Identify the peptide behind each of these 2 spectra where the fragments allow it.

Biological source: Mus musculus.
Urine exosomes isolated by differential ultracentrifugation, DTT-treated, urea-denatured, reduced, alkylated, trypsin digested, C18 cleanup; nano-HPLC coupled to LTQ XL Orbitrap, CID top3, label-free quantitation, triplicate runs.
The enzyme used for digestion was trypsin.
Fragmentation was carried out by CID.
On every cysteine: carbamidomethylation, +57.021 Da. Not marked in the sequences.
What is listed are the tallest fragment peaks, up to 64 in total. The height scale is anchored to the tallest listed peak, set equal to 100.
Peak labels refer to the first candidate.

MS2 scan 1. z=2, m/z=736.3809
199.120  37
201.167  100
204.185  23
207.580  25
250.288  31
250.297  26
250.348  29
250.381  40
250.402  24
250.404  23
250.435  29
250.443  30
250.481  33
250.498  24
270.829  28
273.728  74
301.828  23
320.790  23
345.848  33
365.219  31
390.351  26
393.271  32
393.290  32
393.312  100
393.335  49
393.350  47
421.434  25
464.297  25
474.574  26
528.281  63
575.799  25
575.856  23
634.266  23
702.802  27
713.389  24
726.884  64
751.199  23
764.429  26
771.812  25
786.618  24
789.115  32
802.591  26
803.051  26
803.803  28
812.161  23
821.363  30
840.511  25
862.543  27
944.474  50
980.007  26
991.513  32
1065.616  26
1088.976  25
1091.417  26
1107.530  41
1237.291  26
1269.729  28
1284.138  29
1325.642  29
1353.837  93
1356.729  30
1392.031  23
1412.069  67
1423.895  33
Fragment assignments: none
ID: none found

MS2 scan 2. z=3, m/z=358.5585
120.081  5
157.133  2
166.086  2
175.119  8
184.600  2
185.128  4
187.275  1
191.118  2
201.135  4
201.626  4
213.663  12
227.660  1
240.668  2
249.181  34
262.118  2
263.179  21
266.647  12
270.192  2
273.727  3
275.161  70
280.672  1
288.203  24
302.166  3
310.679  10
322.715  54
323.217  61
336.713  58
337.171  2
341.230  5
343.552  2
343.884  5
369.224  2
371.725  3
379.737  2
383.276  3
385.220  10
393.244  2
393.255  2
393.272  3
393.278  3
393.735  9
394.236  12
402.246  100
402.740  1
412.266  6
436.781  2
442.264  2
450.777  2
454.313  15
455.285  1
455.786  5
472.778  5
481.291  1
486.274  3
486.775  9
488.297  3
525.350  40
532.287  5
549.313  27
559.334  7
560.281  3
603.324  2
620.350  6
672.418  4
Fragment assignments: 175.12 = y1, 288.20 = y2, 402.25 = y3, 201.63 = y3²⁺, 549.31 = y4, 275.16 = y4²⁺, 620.35 = y5, 310.68 = y5²⁺, 402.74 = y7²⁺, 270.19 = b2, 383.28 = b3, 454.31 = b4, 227.66 = b4²⁺, 525.35 = b5, 263.18 = b5²⁺, 672.42 = b6, 336.71 = b6²⁺, 393.74 = b7²⁺, 385.22 = y3-NH3, 532.29 = y4-NH3, 266.65 = y4-NH3²⁺, 603.32 = y5-NH3, 302.17 = y5-NH3²⁺, 157.13 = internal IA-CO, 185.13 = internal IA, 262.12 = internal FN, 341.23 = internal RIA, 412.27 = internal RIAA, 120.08 = imm(F)
ID: LRIAAFNIR
Confidence: 99%
Order not fixed by the main ion series: L1-R2